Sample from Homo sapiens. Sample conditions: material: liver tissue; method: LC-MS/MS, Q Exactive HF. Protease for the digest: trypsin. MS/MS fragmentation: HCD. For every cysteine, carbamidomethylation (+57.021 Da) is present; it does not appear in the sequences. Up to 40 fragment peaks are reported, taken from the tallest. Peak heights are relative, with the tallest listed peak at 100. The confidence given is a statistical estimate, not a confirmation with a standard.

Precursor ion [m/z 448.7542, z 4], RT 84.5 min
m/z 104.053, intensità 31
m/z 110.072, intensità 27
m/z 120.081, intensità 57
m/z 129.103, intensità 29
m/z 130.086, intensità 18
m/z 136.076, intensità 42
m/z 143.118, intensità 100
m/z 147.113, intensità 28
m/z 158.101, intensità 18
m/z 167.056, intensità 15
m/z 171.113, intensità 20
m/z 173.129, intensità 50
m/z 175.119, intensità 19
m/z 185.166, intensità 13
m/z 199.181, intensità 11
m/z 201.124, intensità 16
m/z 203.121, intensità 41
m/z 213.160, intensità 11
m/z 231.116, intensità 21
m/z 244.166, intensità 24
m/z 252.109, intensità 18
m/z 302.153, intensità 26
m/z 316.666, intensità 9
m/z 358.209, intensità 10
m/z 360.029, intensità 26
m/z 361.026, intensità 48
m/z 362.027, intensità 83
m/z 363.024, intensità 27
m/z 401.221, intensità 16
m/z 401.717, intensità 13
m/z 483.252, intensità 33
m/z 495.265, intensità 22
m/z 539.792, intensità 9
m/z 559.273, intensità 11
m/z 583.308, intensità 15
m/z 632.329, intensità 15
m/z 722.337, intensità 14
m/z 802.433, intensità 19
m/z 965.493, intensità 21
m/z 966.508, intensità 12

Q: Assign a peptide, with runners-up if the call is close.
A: GIMVLLSIYGLHHNPK [0.99]

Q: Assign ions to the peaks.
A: 104.05 = immonium M | 110.07 = immonium H | 129.10 = y1-H2O+ | 130.09 = y1-NH3+ | 136.08 = immonium Y | 143.12 = a2+ | 147.11 = y1+ | 171.11 = b2+ | 173.13 = internal LS-CO | 185.17 = internal VL-CO | 201.12 = internal LS | 203.12 = internal MV-CO | 213.16 = internal VL | 231.12 = internal MV | 244.17 = y2+ | 252.11 = internal HN | 302.15 = b3+ | 316.67 = y5++ | 358.21 = y3+ | 401.22 = b4+ | 401.72 = y7++ | 483.25 = y8++ | 495.27 = y4+ | 539.79 = y9++ | 583.31 = y10++ | 632.33 = y5+ | 802.43 = y7+ | 965.49 = y8+

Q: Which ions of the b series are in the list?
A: b2, b3 and b4.